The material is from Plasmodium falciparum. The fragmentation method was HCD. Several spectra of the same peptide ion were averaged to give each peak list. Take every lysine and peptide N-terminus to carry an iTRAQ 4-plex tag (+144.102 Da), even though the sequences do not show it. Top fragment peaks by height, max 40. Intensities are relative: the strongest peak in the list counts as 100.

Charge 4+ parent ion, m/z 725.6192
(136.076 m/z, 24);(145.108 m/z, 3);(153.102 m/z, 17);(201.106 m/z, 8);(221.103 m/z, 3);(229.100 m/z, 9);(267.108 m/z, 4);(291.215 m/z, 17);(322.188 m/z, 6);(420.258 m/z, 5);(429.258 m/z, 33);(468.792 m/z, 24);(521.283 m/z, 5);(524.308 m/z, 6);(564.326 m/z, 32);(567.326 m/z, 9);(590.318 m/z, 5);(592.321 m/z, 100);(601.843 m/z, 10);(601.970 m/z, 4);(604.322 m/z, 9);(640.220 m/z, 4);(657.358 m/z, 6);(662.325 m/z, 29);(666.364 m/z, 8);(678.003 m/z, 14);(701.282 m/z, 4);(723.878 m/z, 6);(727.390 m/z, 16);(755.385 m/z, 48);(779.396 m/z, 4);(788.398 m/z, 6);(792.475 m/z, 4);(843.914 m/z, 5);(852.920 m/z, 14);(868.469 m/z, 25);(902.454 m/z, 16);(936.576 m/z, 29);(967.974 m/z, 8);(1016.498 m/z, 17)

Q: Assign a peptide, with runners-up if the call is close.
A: GLNYYLPMVEEDEHEPKFEK - confident

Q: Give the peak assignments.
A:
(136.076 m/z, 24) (immonium Y);(145.108 m/z, 3) (cleaved tag);(153.102 m/z, 17) (?);(201.106 m/z, 8) (int. PM-CO);(221.103 m/z, 3) (?);(229.100 m/z, 9) (int. PM);(267.108 m/z, 4) (int. EH);(291.215 m/z, 17) (y1);(322.188 m/z, 6) (?);(420.258 m/z, 5) (y2);(429.258 m/z, 33) (b3);(468.792 m/z, 24) (y5++);(521.283 m/z, 5) (?);(524.308 m/z, 6) (y6-H2O++);(564.326 m/z, 32) (a4);(567.326 m/z, 9) (y3);(590.318 m/z, 5) (?);(592.321 m/z, 100) (b4);(601.843 m/z, 10) (y7++);(601.970 m/z, 4) (y12+++);(604.322 m/z, 9) (?);(640.220 m/z, 4) (?);(657.358 m/z, 6) (y8-H2O++);(662.325 m/z, 29) (?);(666.364 m/z, 8) (y8++);(678.003 m/z, 14) (y14+++);(701.282 m/z, 4) (int. PMVEED);(723.878 m/z, 6) (y9++);(727.390 m/z, 16) (a5);(755.385 m/z, 48) (b5);(779.396 m/z, 4) (y10-H2O++);(788.398 m/z, 6) (y10++);(792.475 m/z, 4) (?);(843.914 m/z, 5) (y11-H2O++);(852.920 m/z, 14) (y11++);(868.469 m/z, 25) (b6);(902.454 m/z, 16) (y12++);(936.576 m/z, 29) (y5);(967.974 m/z, 8) (y13++);(1016.498 m/z, 17) (y14++)